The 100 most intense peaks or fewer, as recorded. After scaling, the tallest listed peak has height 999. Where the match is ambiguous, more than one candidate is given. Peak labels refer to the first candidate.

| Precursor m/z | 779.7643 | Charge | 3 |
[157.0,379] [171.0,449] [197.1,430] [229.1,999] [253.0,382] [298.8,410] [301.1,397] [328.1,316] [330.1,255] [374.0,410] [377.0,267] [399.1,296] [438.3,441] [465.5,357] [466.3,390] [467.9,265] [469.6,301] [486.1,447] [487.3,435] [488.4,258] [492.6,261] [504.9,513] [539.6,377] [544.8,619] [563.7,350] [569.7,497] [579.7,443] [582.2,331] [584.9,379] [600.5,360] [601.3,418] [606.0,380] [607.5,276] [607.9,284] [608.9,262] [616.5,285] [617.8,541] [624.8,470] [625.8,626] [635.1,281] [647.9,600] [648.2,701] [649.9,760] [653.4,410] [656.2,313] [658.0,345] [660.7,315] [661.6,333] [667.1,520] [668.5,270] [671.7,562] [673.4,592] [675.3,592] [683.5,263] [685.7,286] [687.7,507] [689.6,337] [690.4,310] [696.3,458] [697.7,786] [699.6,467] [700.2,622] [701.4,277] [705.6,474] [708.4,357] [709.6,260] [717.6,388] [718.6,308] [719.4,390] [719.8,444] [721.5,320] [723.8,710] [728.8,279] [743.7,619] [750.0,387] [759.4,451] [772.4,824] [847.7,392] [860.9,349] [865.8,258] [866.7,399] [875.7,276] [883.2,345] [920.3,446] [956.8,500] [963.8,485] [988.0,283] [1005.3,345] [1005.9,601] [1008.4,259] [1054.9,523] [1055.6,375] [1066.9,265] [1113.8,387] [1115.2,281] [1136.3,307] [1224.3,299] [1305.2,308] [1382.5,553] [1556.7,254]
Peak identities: 374.0 -> y3 +AQR, 600.5 -> y5 +LL, 772.4 -> y7 +TA, 956.8 -> y9 +AL, 1005.9 -> y19^2, 229.1 -> b2 +VE, 648.2 -> b12^2
Top candidate: VEVVADDVVRDPSALTALLAQR
Match probability: 0.99
Theoretical neutral mass: 2336.2700 Da; Precursor mass error: +0.5 ppm; Share of listed intensity explained: 11%

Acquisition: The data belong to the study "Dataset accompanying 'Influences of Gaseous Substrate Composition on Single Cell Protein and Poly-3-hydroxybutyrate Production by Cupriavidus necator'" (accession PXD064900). The analysed material came from Cupriavidus necator H16. Experimental condition: strain: H16 (ATCC 17699); material: cell pellet; medium: defined minimal medium DSM 55 modified. Proteins were subjected to digestion with trypsin. MS instrument: Orbitrap Fusion Lumos. MS2 resolution: low (0.5 m/z tolerance).